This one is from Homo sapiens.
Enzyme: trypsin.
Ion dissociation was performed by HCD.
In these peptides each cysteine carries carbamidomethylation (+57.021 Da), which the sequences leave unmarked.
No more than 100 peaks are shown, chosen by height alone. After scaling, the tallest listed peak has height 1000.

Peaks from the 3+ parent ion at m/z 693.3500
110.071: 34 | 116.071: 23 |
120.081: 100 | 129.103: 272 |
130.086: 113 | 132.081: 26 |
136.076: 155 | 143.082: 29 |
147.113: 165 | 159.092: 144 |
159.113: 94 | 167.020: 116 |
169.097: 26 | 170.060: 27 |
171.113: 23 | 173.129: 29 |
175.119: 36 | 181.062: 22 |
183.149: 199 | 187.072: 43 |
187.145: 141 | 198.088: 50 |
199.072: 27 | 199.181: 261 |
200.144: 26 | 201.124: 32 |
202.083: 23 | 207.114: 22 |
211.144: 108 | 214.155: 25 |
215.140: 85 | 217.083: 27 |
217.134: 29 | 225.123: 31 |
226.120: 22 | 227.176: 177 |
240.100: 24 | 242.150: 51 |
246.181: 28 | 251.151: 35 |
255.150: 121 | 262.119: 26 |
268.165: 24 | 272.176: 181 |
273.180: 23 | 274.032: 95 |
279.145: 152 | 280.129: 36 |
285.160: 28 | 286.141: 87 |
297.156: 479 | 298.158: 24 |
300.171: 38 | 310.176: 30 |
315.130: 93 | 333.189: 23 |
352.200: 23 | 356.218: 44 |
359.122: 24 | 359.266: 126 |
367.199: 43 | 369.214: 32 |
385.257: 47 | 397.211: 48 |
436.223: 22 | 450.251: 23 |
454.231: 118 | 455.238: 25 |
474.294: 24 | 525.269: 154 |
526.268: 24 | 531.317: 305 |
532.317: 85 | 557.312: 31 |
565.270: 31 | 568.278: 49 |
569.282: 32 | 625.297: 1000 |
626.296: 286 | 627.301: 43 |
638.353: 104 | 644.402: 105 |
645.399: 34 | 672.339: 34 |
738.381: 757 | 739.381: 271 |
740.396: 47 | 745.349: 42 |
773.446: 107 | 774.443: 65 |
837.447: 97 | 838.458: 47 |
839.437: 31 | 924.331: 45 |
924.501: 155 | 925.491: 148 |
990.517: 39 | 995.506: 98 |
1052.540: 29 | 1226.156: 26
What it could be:
1. N[Deamidated]CIPIGEQLQSVLGNSGYK, low
2. NCIPIGEQLQSVLGNSGYK with an M+1 precursor, very low
3. NCIPIGEQ[Deamidated]LQSVLGNSGYK, very low
Species: Homo sapiens; Observed mass: 2077.028 Da
Peak labels, taking the likeliest candidate: 129.103 is y1-H2O | 130.086 is y1-NH3 | 136.076 is imm Y | 147.113 is y1 | 268.165 is int. PIG | 310.176 is y2 | 315.130 is int. GEQ | 367.199 is y3 | 397.211 is int. PIGE | 436.223 is y4-H2O | 454.231 is y4 | 455.238 is y4 isotope | 525.269 is int. PIGEQ | 526.268 is int. PIGEQ isotope | 568.278 is y5 | 569.282 is y5 isotope | 625.297 is y6 | 626.296 is y6 isotope | 627.301 is y6 2nd isotope | 638.353 is int. PIGEQL | 738.381 is y7 | 739.381 is y7 isotope | 837.447 is y8 | 1052.540 is y10